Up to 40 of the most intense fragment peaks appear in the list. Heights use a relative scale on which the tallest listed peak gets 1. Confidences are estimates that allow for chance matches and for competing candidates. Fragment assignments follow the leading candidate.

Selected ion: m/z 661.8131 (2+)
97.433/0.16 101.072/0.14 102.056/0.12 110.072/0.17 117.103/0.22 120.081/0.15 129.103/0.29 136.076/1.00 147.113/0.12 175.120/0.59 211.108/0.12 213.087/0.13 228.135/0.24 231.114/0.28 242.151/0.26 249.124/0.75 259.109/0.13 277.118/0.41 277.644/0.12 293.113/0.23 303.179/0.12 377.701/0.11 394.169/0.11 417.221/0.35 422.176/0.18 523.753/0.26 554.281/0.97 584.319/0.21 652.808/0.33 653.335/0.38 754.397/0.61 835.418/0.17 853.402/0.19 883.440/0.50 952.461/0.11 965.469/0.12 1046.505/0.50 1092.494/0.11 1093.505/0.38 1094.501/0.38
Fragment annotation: y1 +R 175.120; y2 +Q 303.179; y3 +N 417.221; y4 +H 554.281; y6 +TV 754.397; y6^2 377.701; y7 +E 883.440; y8 +Y 1046.505; y8^2 523.753; b2 +EF 277.118; b2-18 259.109; b3-18 422.176; a1 102.056; a2 249.124; prec-18^2 652.808; YE internal 293.113; immonium Q 101.072; immonium H 110.072; immonium F 120.081; immonium Y 136.076
Proposed peptides:
1) EFYETVHNQR, 99%
Modifications: none
Molecular formula: C58H83N17O19
Precursor mass error: +4.9 ppm
Matched intensity: 65%
Bond coverage: 7 of 9
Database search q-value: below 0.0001
Organism: Mus musculus

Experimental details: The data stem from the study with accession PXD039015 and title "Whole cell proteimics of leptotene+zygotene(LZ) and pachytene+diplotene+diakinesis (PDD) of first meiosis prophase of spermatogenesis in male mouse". Sample origin: Mus musculus. The protease used was trypsin. The mass spectrometer used was Q Exactive Plus, with HCD as the fragmentation method.